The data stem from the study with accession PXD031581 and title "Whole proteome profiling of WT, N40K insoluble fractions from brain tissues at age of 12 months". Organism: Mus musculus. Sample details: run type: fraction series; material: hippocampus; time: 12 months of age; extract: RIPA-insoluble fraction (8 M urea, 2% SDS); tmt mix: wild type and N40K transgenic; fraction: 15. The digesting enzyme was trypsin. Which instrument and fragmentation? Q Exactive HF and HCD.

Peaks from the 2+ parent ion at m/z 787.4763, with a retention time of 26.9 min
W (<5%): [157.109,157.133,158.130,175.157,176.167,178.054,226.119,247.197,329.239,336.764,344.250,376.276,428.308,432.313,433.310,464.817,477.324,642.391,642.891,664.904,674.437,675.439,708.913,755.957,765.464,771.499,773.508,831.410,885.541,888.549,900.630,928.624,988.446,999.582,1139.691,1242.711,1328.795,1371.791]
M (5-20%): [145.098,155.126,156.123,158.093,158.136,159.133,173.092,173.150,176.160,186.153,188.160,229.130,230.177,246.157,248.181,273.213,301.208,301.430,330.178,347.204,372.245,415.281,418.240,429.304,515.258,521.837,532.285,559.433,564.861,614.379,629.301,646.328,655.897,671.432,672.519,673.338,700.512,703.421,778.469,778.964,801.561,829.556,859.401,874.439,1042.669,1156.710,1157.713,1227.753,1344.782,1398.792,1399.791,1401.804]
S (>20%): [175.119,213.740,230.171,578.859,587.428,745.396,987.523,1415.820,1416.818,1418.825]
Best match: [+229.1629]-K[+229.1629]IEVNNATAR
Confidence: 99%
Modified residues: a TMT 6/10/11-plex tag on the N-terminus and a TMT 6/10/11-plex tag on K1; Chemical formula: C62[13C]8H122N18[15N]2O20; Calculated monoisotopic mass: 1572.9353 Da; Precursor error: +1.7 ppm; Explained intensity: 49%; Bonds covered: 9 of 9; Observed mass: 1572.938 Da
Fragment assignments: 157.109 (y1-H2O); 158.093 (y1-NH3); 175.119 (y1); 229.130 (y2-NH3); 230.171 (tag ion); 246.157 (y2); 330.178 (y3-NH3); 347.204 (y3); 418.240 (y4); 515.258 (y5-NH3); 521.837 (b5 2+); 532.285 (y5); 559.433 (a1); 578.859 (b6 2+); 587.428 (b1); 614.379 (b7 2+); 629.301 (y6-NH3); 646.328 (y6); 655.897 (b8-H2O 2+); 664.904 (b8 2+); 672.519 (a2); 700.512 (b2); 745.396 (y7); 778.469 (parent-H2O 2+); 778.964 (parent-NH3 2+); 801.561 (a3); 829.556 (b3); 874.439 (y8); 900.630 (a4); 928.624 (b4); 987.523 (y9); 1042.669 (b5); 1139.691 (b6-NH3); 1156.710 (b6); 1157.713 (b6 isotope); 1227.753 (b7); 1328.795 (b8)